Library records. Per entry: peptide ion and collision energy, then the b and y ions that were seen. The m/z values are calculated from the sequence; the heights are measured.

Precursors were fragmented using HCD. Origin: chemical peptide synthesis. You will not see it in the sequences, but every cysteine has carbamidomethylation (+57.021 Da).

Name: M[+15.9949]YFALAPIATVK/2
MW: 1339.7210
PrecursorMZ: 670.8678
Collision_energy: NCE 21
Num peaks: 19
147.113 40 y1
246.181 30 y2
311.106 999 b2
347.229 40 y3
418.266 40 y4
458.174 779 b3
515.818 30 y10++
529.212 410 b4
628.403 559 y6
642.296 360 b5
699.440 799 y7
713.333 250 b6
812.524 599 y8
883.561 779 y9
923.470 10 b8
994.507 20 b9
1030.630 659 y10
1095.554 10 b10
1193.693 40 y11

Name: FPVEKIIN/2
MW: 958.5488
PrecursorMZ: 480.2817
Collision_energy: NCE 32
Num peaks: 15
133.061 330 y1
245.128 140 b2
246.145 90 y2
344.197 20 b3
358.221 30 y6++
359.229 20 y3
406.747 999 y7++
473.239 40 b4
487.324 100 y4
601.334 60 b5
616.366 350 y5
714.419 100 b6
715.435 360 y6
812.488 130 y7
827.503 30 b7

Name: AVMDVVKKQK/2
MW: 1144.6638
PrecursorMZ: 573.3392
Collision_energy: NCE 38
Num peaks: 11
147.113 999 y1
171.113 899 b2
275.171 210 y2
403.266 410 y3
417.180 210 b4
488.286 410 y8++
531.361 350 y4
630.430 280 y5
729.498 240 y6
844.525 350 y7
975.566 599 y8

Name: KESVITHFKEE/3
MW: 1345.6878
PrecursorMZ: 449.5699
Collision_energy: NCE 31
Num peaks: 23
148.060 763 y1
173.092 36 b3++
258.145 218 b2
277.103 145 y2
345.166 926 y5++
395.690 472 y6++
398.222 109 b7++
405.198 708 y3
452.232 436 y7++
471.756 182 b8++
501.766 182 y8++
545.282 673 y9++
552.266 999 y4
557.329 254 b5
600.325 91 b10++
609.804 636 y10++
658.377 182 b6
689.325 708 y5
790.373 600 y6
903.457 309 y7
942.504 127 b8
1002.525 55 y8
1089.557 36 y9

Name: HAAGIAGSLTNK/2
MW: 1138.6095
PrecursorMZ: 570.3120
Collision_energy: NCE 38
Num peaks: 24
147.113 170 y1
209.103 999 b2
261.156 290 y2
280.140 100 b3
289.656 20 b7++
310.174 20 y6++
333.172 10 b8++
337.162 190 b4
362.203 260 y3
440.238 40 b10++
450.246 230 b5
475.287 90 y4
521.283 130 b6
562.320 60 y5
578.305 120 b7
619.341 140 y6
665.337 210 b8
690.378 170 y7
778.421 50 b9
803.462 30 y8
860.484 80 y9
879.468 20 b10
931.521 170 y10
1002.558 100 y11

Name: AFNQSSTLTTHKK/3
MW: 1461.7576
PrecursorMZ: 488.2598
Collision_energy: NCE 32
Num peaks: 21
147.113 240 y1
219.113 529 b2
257.161 30 y4++
275.208 210 y2
307.685 70 y5++
333.156 80 b3
364.227 50 y6++
412.267 230 y3
414.751 60 y7++
458.267 150 y8++
461.214 40 b4
501.783 360 y9++
513.314 290 y4
565.812 260 y10++
622.833 999 y11++
696.367 220 y12++
727.446 310 y6
828.494 290 y7
915.526 390 y8
1002.558 889 y9
1130.616 40 y10

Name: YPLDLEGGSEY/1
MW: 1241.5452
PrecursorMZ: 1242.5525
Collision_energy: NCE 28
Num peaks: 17
261.123 180 b2
311.124 30 y2
374.207 110 b3
398.156 20 y3
489.234 659 b4
512.199 80 y5
602.318 490 b5
641.241 130 y6
731.361 999 b6
754.325 160 y7
788.383 230 b7
845.404 220 b8
869.352 60 y8
932.436 200 b9
982.436 30 y9
1061.479 500 b10
1079.489 310 y10

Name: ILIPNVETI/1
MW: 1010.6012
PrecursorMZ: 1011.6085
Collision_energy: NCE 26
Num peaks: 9
227.175 30 b2
340.259 10 b3
461.261 10 y4
551.355 10 b5
650.424 110 b6
672.356 999 y6
779.466 50 b7
785.440 110 y7
880.514 30 b8

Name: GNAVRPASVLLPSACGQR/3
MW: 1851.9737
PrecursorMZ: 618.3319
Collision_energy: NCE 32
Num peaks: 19
172.072 10 b2
175.119 30 y1
360.199 20 y3
388.179 380 y7++
426.738 70 b9++
444.721 20 y8++
483.280 60 b10++
498.278 30 b5
520.230 40 y4
539.822 20 b11++
591.267 90 y5
678.299 160 y6
753.400 60 b8
775.352 999 y7
852.469 320 b9
888.436 70 y8
965.553 370 b10
1001.520 20 y9
1078.637 150 b11

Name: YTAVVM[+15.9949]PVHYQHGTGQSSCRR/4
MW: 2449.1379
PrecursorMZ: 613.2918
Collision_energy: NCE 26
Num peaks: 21
175.119 20 y1
265.118 250 b2
336.155 50 b3
435.224 60 b4
504.736 50 y9++
525.239 40 y13+++
573.265 20 y10++
590.613 240 y15+++
639.625 300 y16+++
672.648 659 y17+++
705.671 350 y18+++
718.826 70 y12++
729.350 999 y19+++
759.349 10 b20+++
763.032 210 y20+++
787.355 80 y13++
836.890 20 y14++
850.395 20 y7
885.416 490 y15++
958.934 120 y16++
1008.464 40 y9

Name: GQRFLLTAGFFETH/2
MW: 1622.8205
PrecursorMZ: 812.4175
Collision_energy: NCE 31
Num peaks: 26
156.077 999 y1
186.087 23 b2
257.124 534 y2
342.188 58 b3
386.167 116 y3
472.769 35 b9++
489.257 23 b4
533.235 93 y4
546.303 23 b10++
602.341 46 b5
619.838 23 b11++
680.304 12 y5
715.425 93 b6
737.325 70 y6
808.362 35 y7
816.473 58 b7
887.510 70 b8
909.410 58 y8
944.531 93 b9
1022.494 23 y9
1091.600 163 b10
1135.578 12 y10
1238.668 81 b11
1282.647 12 y11
1367.711 232 b12
1468.758 139 b13